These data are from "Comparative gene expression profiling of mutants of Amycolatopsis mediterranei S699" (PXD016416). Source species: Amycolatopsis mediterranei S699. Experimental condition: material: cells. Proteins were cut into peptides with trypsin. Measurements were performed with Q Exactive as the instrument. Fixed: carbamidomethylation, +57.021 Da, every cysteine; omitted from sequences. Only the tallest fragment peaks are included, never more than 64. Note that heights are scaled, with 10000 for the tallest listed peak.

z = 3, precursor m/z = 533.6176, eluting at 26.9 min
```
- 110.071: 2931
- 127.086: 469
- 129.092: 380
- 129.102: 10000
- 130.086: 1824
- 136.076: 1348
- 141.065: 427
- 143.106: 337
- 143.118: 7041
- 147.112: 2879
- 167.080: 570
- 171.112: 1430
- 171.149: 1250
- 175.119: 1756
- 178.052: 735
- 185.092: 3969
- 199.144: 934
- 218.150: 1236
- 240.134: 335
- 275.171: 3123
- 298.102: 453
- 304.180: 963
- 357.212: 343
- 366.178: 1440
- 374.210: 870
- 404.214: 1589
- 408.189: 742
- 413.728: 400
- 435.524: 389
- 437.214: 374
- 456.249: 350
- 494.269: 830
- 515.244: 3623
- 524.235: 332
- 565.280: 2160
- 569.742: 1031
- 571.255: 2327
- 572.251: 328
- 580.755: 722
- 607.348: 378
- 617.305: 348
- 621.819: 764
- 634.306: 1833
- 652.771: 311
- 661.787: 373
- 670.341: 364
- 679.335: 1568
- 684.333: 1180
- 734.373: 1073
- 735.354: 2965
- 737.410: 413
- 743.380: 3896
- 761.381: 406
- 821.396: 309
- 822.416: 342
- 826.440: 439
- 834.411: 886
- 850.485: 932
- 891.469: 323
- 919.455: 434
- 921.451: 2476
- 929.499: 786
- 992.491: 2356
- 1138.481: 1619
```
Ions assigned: 147.112: y1 +K; 218.150: y2 +A; 275.171: y3 +G; 404.214: y4 +E; 634.306: y6 +TE; 735.354: y7 +T; 834.411: y8 +V; 921.451: y9 +S; 992.491: y10 +A; 565.280: y11²⁺ +H; 621.819: y12²⁺ +L; 679.335: y13²⁺ +D; 743.380: y14²⁺ +K; 357.212: b3 +IKD; 607.348: b5 +LH; 304.180: b5²⁺; 129.102: y1-H2O; 130.086: y1-NH3; 515.244: y5-H2O; 734.373: y14-H2O²⁺; 374.210: b7-H2O²⁺; 366.178: internal DLH; 437.214: internal DLHA; 494.269: internal KDLH; 110.071: imm H
Putative peptide: IKDLHASVTTEEGAK, probability 99%
Modifications: none | Theoretical neutral mass: 1597.8312 Da | Mass error: -0.1 ppm | Explained intensity: 59% | Bond coverage: 13 of 14 | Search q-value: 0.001 | From protein: Fe-S cluster assembly ATP-binding protein (RAM_14390, A0A9R0U870) | Residues: 6-20 | Organism: Amycolatopsis mediterranei | Termini: one end was not made by the enzyme | Order not shown by the fragments: T10-E11